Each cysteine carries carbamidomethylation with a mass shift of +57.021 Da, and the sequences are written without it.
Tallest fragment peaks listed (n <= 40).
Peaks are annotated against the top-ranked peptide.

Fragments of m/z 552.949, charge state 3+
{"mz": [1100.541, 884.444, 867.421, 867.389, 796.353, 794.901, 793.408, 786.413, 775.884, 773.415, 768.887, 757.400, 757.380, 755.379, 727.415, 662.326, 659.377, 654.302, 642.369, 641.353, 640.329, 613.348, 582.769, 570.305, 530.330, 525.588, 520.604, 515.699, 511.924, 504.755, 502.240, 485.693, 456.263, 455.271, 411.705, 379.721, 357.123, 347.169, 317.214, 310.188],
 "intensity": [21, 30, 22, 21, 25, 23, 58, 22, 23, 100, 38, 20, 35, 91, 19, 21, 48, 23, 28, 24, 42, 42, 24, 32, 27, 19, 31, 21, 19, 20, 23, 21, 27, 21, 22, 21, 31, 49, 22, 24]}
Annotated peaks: 317.214 [y3 +GIK]; 530.330 [y5 +NV]; 773.415 [y7 +DQ]; 793.408 [y14 2+]; 456.263 [b4]; 755.379 [b7 +GQN]; 641.353 [y6-NH3]; 884.444 [y8-H2O]; 867.389 [b8-NH3]; 455.271 [internal LRGQ]
Proposed peptides:
* ADLRGQNEDQNVGIK | strong, 85%
Theoretical neutral mass: 1655.8227 Da
Intensity explained: 34%
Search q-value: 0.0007
From protein: Chaperonin GroEL (groEL, P0A6F7)
Residues: 427-441
Species: Escherichia coli
Observed mass: 1655.825 Da
Residues whose order the peaks leave open: D2-R4, G5-N7, D9-Q10, N11-V12, G13-K15

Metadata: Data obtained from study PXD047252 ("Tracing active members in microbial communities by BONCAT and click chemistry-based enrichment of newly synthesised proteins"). Species listed for the study: Saccharomyces cerevisiae and Escherichia coli str. K-12 substr. W3110. Peptides were produced with trypsin as the protease. The measurements were made on Bruker Daltonics timsTOF series.